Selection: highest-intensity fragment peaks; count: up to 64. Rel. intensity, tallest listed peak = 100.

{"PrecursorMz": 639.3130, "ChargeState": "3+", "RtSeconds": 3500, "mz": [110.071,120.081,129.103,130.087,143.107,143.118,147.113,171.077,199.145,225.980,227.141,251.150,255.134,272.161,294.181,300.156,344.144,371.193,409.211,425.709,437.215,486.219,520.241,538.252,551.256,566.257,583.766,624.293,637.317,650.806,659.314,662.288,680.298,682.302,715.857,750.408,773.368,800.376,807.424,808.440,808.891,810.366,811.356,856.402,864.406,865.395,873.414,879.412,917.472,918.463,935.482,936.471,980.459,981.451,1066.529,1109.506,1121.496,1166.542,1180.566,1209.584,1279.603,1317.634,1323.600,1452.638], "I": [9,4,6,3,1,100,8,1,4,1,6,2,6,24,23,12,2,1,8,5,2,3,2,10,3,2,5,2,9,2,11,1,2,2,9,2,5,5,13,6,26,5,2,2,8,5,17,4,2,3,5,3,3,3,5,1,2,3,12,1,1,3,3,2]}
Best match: [Carbamidomethyl]-LEADLHNMQGLVEDFK, probability 0.70; alternatively something else, probability 0.30
Observed mass: 1914.917 Da
Peak labels: y1 147.113; y2 294.181; y3 409.211; y4 538.252; y5 637.317; y6 750.408; y7 807.424; y8 935.482; y9 1066.529; y10 1180.566; y11 1317.634; y11²⁺ 659.314; y12²⁺ 715.857; y13²⁺ 773.368; y14²⁺ 808.891; y15²⁺ 873.414; b2 300.156; b3 371.193; b4 486.219; b7²⁺ 425.709; b8 981.451; b9 1109.506; b10 1166.542; b10²⁺ 583.766; b11 1279.603; y1-H2O 129.103; y1-NH3 130.087; y4-H2O 520.241; y8-H2O 917.472; y8-NH3 918.463; y11-NH3²⁺ 650.806; y14-NH3²⁺ 800.376; y15-H2O²⁺ 864.406; a1 143.118; a2 272.161; LH internal 251.150; VED internal 344.144; ADLH internal 437.215; imm. H 110.071; imm. F 120.081

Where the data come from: The specimen is from Scophthalmus maximus. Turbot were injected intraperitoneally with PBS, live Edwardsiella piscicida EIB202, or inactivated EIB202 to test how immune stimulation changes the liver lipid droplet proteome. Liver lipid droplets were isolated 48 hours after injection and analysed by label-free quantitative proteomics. Sample conditions: material: liver lipid droplets; time: 48 hours post-injection; treatment: PBS injection (control). The enzyme used for digestion was trypsin. Precursors were fragmented using HCD; instrument: Q Exactive HF.